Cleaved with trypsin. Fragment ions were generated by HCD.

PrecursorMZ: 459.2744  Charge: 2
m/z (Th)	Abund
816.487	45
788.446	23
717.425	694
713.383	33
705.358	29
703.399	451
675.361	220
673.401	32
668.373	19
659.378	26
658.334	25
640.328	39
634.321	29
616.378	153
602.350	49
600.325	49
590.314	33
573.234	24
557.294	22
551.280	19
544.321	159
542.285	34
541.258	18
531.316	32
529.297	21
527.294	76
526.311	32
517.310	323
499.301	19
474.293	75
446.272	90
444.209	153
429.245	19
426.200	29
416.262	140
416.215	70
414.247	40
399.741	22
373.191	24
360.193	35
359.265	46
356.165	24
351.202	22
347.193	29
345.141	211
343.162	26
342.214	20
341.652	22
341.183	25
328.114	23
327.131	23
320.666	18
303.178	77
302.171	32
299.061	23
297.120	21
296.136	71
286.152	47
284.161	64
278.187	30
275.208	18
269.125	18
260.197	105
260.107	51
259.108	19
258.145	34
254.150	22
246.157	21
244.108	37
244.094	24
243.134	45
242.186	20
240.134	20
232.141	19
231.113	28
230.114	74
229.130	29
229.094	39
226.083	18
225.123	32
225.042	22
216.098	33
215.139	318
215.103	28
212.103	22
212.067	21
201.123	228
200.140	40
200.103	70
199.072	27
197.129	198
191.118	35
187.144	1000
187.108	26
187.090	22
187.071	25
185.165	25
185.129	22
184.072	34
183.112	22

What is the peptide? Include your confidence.
TVTVASIAR (99%)

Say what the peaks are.
ion	m/z
y7	717.43
y5	517.31
b2	201.12
y6	616.38
y4	446.27
b3-H2O	284.16
y8	816.49
int. VAS	258.15
b3	302.17
y2-NH3	229.13
b2-H2O	183.11
y8-H2O(2+)	399.74
y2	246.16
int. VAS-H2O	240.13
y3-NH3	342.21
y5-H2O	499.30
y4-NH3	429.25
Likely interfering peptide: TLTQDVIK, 2+, precursor 459.27. Ions: b2 215.14, y2 260.20, y3 359.27, y4 474.29, y5 602.35, y6 703.40